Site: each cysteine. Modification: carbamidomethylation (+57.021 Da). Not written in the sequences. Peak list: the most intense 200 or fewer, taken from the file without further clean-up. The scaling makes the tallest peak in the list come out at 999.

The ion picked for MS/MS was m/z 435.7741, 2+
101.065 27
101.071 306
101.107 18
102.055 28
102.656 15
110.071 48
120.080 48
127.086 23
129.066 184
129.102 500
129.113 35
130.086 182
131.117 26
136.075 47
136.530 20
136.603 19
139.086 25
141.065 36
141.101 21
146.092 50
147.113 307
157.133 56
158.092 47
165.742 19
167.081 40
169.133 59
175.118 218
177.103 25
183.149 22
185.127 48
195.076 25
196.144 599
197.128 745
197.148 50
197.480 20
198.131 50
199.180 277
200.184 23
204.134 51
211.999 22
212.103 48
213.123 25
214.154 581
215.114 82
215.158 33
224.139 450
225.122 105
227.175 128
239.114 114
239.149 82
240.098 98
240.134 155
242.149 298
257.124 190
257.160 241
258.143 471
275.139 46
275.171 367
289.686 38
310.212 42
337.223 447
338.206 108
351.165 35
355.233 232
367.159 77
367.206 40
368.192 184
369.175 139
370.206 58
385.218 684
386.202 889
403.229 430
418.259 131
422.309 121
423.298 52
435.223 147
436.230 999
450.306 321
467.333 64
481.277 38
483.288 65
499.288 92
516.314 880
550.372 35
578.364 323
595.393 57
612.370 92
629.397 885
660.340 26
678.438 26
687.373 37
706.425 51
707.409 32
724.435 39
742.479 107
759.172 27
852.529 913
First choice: QLLIQQK
Assignment confidence: fairly confident
Other candidates: QLLLQQK (doubtful)
PTMs: none | Formula: C39H71N11O11 | Precursor error: +0.2 ppm | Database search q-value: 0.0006 | Observed mass: 869.534 Da
Fragment annotation (first sequence): 147.113 -> y1; 275.171 -> y2; 403.229 -> y3; 516.314 -> y4; 629.397 -> y5; 742.479 -> y6; 242.149 -> b2; 355.233 -> b3; 724.435 -> b6; 129.102 -> y1-H2O; 130.086 -> y1-NH3; 257.160 -> y2-H2O; 258.143 -> y2-NH3; 385.218 -> y3-H2O; 386.202 -> y3-NH3; 499.288 -> y4-NH3; 612.370 -> y5-NH3; 224.139 -> b2-H2O; 225.122 -> b2-NH3; 337.223 -> b3-H2O; 338.206 -> b3-NH3; 450.306 -> b4-H2O; 578.364 -> b5-H2O; 706.425 -> b6-H2O; 707.409 -> b6-NH3; 101.071 -> a1; 214.154 -> a2; 199.180 -> int. LL-CO; 227.175 -> int. LL; 257.124 -> int. QQ; 370.206 -> int. IQQ; 483.288 -> int. LIQQ; 101.107 -> K immonium; 200.184 -> int. LL-CO M+1; 215.158 -> a2 M+1

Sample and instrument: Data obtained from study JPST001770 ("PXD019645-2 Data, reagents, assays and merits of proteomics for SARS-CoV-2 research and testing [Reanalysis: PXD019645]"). The study provides deep-scale proteomes of cell lines used in SARS-CoV-2 research (Calu-3, Caco-2, ACE2-transfected A549 and Vero E6) and follows proteome changes in Vero E6 cells on viral infection. It also builds spectral libraries for DIA and PRM assays of SARS-CoV-2 proteins. Digested with trypsin. The mass spectrometer used for acquisition was Orbitrap Fusion Lumos.